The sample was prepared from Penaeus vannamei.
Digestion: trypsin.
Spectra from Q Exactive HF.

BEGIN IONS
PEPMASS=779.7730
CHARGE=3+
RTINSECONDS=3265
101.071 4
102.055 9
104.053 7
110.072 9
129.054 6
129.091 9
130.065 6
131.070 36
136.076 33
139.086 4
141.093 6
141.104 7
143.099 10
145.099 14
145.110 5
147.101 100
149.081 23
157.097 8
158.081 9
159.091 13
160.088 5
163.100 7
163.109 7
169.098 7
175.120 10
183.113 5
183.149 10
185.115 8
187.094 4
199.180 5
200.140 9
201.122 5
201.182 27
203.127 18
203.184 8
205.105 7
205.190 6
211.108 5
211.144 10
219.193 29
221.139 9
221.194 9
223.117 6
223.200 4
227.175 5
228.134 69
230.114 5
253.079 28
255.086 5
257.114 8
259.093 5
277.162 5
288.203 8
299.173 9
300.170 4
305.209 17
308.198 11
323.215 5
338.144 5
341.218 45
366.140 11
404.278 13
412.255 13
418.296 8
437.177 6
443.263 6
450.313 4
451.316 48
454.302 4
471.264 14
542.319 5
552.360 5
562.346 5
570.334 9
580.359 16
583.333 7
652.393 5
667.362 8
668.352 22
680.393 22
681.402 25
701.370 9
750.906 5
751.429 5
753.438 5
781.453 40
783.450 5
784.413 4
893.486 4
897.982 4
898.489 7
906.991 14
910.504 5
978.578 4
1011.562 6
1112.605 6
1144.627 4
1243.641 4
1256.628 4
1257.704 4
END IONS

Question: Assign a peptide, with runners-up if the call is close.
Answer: INLIAPPLYVMTTQTTEK(itraq8) (confidence 0.99)

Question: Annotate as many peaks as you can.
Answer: 451.32 = y1 | 580.36 = y2 | 681.40 = y3 | 910.50 = y5 | 1011.56 = y6 | 1112.61 = y7 | 1243.64 = y8 | 906.99 = y13²⁺ | 228.13 = b2 | 341.22 = b3 | 454.30 = b4 | 562.35 = y2-H2O | 893.49 = y5-NH3 | 897.98 = y13-H2O²⁺ | 898.49 = y13-NH3²⁺ | 211.11 = b2-NH3 | 978.58 = b9-NH3 | 200.14 = a2 | 308.20 = internal PPL | 412.26 = internal NLIA | 701.37 = internal PPLYVM | 101.07 = immonium Q | 102.06 = immonium E | 104.05 = immonium M | 136.08 = immonium Y | 305.21 = tag ion

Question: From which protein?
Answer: Eukaryotic translation initiation factor 2 subunit 1 (eIF2a, M9T5Z6), residues 225 to 242 (shared; other genes: 1).

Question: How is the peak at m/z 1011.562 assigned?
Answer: It is y6 at m/z 1011.562: the last 6 residues (TQTTEK), charge 1+.